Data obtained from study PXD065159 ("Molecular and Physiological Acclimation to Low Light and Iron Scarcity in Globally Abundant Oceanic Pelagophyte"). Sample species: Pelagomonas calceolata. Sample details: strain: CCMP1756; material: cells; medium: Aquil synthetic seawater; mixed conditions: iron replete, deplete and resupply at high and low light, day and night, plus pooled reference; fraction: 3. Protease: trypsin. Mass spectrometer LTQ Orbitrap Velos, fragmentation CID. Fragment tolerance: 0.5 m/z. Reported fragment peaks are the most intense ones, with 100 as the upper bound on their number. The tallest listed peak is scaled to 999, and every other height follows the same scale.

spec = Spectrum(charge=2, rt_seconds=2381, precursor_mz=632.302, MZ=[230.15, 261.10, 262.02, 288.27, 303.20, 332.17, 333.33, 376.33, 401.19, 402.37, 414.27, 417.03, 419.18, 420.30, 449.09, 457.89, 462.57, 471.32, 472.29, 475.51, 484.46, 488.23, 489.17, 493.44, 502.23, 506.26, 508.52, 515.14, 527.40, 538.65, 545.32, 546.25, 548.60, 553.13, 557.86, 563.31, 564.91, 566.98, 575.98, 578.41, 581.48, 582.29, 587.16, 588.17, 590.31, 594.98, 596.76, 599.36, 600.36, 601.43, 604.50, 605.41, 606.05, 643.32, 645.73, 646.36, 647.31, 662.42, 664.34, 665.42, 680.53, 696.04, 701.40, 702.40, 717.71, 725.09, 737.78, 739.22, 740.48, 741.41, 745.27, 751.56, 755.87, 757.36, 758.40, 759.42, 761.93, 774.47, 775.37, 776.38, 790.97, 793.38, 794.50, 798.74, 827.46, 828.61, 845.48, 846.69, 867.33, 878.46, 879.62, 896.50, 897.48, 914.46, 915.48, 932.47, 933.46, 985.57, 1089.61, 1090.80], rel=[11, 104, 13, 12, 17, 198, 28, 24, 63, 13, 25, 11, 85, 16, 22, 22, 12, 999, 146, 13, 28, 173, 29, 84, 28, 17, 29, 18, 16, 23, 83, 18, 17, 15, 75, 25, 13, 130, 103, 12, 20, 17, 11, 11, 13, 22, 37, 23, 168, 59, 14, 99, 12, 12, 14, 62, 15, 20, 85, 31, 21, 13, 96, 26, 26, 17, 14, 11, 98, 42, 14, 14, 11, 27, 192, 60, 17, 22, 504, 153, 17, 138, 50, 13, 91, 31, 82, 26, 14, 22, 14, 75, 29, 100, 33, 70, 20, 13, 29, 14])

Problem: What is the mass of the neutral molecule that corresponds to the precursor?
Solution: Taking the proton mass 1.00728 off the m/z and then multiplying by 2 gives 1262.589 Da.

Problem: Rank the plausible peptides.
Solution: [Acetyl]-AFASSGTEPAQR
Confidence: almost certain, 99%

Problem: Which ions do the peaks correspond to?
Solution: y4+ 471.32 | b8-H2O+ 775.37 | b3+ 332.17 | y7+ 758.40 | b5-H2O+ 488.23 | y5+ 600.36 | b8-H2O+ M+1 776.38 | y4+ M+1 472.29 | b8+ 793.38 | y11-H2O++ 566.98 | b2+ 261.10 | y11++ 575.98 | y9-H2O+ 914.46 | y7-H2O+ 740.48 | y6+ 701.40 | y8-H2O+ 827.46 | b7+ 664.34 | b4+ 419.18 | y10-H2O++ 493.44 | b6-H2O+ 545.32 | y8+ 845.48 | y9+ 932.47 | b4-H2O+ 401.19 | b7-H2O+ 646.36 | y7+ M+1 759.42 | y5+ M+1 601.43 | b8+ M+1 794.50 | y8-H2O+ M+1 828.61 | b7+ M+1 665.42 | b11+ 1089.61 | b5-H2O+ M+1 489.17 | y6+ M+1 702.40 | b6+ 563.31 | b6-H2O+ M+1 546.25 | b4+ M+1 420.30 | b7-H2O+ M+1 647.31 | b11+ M+1 1090.80 | b4-H2O+ M+1 402.37

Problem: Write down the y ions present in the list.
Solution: y4, y5, y6, y7, y8, y9 and y11.

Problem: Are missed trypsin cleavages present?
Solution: None.